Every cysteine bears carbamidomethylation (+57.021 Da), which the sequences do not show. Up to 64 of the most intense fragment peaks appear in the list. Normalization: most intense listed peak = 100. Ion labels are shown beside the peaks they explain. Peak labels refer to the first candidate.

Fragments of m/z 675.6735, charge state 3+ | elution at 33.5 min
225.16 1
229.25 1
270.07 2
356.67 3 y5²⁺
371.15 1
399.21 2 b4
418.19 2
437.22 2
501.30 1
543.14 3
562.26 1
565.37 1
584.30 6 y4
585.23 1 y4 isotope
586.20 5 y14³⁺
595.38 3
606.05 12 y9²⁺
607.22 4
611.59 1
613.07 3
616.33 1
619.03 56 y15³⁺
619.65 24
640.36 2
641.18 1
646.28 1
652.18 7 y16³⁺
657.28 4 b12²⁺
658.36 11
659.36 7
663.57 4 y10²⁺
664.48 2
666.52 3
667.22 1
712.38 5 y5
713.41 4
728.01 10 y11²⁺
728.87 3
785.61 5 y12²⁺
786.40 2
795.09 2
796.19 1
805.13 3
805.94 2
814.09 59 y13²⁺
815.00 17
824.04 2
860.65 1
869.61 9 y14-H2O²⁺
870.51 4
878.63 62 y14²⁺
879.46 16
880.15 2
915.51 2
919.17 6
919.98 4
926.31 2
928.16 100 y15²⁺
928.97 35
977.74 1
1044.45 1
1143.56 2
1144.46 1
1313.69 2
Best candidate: AVVEGDEDRINDKFYVR
Match probability: 99%
Formula: C88H137N25O30; Monoisotopic mass: 2023.9963 Da; Intensity explained: 64%; Cleavages seen: 10 of 16; Residues the ladder does not order: R9-D12, F14-R17

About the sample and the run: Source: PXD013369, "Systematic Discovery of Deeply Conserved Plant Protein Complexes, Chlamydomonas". The biological material was derived from Chlamydomonas reinhardtii. Native lysis (liquid N2 grinding, freeze-thaw, NP40 buffer, sonication) or CelLytic PN nuclear extraction; SEC (BioSep-SEC-s4000) or mixed-bed ion exchange (PolyWAX-PolyWAX-PolyCAT); trypsin digestion (SP3 or in solution); C18 desalting; 75 min topspeed CID LC-MS/MS on Orbitrap Fusion or Fusion Lumos. Sample conditions: run type: fraction series; material: whole cells; fraction: 50. Proteins were proteolysed with trypsin. Method used for fragmentation: CID. MS2 resolution: low (0.5 m/z tolerance).